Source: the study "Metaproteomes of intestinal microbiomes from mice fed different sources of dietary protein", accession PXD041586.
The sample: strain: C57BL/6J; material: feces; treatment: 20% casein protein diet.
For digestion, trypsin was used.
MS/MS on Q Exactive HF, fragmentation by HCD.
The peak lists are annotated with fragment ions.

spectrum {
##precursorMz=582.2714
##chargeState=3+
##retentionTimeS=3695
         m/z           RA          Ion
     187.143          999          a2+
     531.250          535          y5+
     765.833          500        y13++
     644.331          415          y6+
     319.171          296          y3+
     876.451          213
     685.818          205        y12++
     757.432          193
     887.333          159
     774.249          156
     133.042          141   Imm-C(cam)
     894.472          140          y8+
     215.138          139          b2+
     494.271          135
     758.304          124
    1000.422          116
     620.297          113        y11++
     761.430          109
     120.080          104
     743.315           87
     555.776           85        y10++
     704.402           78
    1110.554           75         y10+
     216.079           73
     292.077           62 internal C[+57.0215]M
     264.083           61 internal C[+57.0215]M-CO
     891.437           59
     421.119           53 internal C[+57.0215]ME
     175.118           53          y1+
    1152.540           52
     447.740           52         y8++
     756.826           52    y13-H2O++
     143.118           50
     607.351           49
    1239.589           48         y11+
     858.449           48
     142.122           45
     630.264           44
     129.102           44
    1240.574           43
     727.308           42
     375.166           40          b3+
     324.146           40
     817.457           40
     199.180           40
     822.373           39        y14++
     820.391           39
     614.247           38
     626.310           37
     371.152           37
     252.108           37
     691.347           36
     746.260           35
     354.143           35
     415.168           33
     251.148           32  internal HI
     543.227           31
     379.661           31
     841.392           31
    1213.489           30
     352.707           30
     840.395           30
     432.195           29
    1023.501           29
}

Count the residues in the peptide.
15 residues.

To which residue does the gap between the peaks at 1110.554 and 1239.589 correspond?
Taking the difference yields 129.035, in agreement with glutamate (E), residue mass 129.043.

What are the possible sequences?
TLC[+57.0215]MESEHILPDGSR
Match confidence: almost certain, 99%
Other contenders: none in contention
Likely interfering peptide: FSHSGNQLDGPITAFR, charge 3, m/z 582.96; its peaks: 494.27 y4+; 607.35 y5+; 704.40 y6+; 761.43 y7+; 876.45 y8+